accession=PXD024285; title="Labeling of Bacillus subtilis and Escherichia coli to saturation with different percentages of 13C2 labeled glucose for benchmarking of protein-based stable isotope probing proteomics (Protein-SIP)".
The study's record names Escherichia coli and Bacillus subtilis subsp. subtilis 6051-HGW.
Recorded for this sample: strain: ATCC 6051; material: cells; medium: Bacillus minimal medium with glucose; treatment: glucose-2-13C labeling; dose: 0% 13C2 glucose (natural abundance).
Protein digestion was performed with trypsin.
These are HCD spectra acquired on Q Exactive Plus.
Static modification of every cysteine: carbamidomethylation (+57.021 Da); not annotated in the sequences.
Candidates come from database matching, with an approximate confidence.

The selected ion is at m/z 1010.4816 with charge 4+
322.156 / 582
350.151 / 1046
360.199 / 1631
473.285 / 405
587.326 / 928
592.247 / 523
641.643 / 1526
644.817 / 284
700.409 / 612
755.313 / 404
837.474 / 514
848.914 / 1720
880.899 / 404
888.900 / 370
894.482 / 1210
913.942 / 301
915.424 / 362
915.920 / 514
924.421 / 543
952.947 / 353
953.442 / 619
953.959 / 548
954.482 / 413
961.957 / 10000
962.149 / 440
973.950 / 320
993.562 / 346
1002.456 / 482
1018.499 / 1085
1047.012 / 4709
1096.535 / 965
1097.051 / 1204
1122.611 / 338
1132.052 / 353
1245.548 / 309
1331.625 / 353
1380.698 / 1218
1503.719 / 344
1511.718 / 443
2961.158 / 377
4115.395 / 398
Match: YWNQYPHQTLTASGEAVGLPEGQMGNSEVGHLNIGAGR
Chance of being right: 0.99
Close rivals: n/a
Modifications: none
Calculated monoisotopic mass: 4037.9079 Da
Error: -2.6 ppm
Source protein: 2,3-bisphosphoglycerate-independent phosphoglycerate mutase (gpmI, P39773)
Residues: 36-73
Protein's organism: Bacillus subtilis
Residues whose order the peaks leave open: Y1-W2, N3-Q4, P6-L10, T11-A12, S13-E15, P20-E21, G22-Q23, G25-S27, G35-R38
Identified fragments: 360.199 -> y4; 473.285 -> y5; 587.326 -> y6; 700.409 -> y7; 837.474 -> y8; 894.482 -> y9; 993.562 -> y10; 1122.611 -> y11; 1380.698 -> y14; 1511.718 -> y15; 848.914 -> y17 2+; 961.957 -> y19 2+; 641.643 -> y19 3+; 1018.499 -> y20 2+; 1047.012 -> y21 2+; 1096.535 -> y22 2+; 1132.052 -> y23 2+; 350.151 -> b2; 592.247 -> b4; 755.313 -> b5; 1331.625 -> b10; 1503.719 -> b12; 888.900 -> b15 2+; 924.421 -> b16 2+; 973.950 -> b17 2+; 1002.456 -> b18 2+; 952.947 -> y19-H2O 2+; 953.442 -> y19-NH3 2+; 915.424 -> b16-H2O 2+; 915.920 -> b16-NH3 2+; 322.156 -> a2